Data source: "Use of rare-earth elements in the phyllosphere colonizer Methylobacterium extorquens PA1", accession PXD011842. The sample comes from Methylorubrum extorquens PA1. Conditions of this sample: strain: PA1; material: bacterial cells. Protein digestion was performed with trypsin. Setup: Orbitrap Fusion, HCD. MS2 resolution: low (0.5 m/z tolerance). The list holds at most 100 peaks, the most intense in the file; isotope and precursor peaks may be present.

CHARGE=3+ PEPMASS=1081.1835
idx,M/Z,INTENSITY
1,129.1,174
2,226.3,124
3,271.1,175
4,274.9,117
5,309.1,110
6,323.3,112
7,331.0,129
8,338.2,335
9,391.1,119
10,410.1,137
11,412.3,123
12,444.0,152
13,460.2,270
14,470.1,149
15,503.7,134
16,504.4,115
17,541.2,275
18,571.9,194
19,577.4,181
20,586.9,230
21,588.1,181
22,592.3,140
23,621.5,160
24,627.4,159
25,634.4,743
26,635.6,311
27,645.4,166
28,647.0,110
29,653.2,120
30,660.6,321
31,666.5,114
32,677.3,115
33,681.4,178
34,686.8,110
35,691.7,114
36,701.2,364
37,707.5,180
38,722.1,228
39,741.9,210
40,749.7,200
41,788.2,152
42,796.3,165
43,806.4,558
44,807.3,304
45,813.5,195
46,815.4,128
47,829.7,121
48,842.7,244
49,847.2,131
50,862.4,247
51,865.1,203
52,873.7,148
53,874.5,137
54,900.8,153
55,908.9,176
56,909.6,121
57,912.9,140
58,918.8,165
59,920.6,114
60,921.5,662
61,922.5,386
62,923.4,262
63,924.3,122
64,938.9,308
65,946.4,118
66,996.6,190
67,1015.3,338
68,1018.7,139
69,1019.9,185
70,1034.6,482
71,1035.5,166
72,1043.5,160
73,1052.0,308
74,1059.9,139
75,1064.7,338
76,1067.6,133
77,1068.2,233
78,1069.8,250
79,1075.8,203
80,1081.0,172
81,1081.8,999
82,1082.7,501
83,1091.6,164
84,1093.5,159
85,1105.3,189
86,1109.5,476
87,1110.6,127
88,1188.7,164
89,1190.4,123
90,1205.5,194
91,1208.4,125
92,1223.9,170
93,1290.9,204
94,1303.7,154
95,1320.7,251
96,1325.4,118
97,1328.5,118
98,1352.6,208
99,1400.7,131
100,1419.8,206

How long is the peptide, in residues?
Number of residues: 30.

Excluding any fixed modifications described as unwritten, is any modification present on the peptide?
None to report.

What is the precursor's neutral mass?
Multiplying (m/z − 1.00728) by 3 gives a neutral mass of 3240.529 Da.

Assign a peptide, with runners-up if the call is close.
LSQDFAQRYPLVDGQGNFGNIDGDGPAAYR, probability 99%

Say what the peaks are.
634.4 -> y6 | 921.5 -> y9 | 806.4 -> y8 | 1034.6 -> y10 | 1109.5 -> b9 | 922.5 -> y9 isotope | 338.2 -> y2 | 660.6 -> b11^2 | 807.3 -> y8 isotope | 1352.6 -> y13 | 1290.9 -> y24^2 | 1205.5 -> y12 | 577.4 -> y5 | 1035.5 -> y10 isotope | 1018.7 -> y20^2 | 1400.7 -> b12-H2O | 1110.6 -> b9 isotope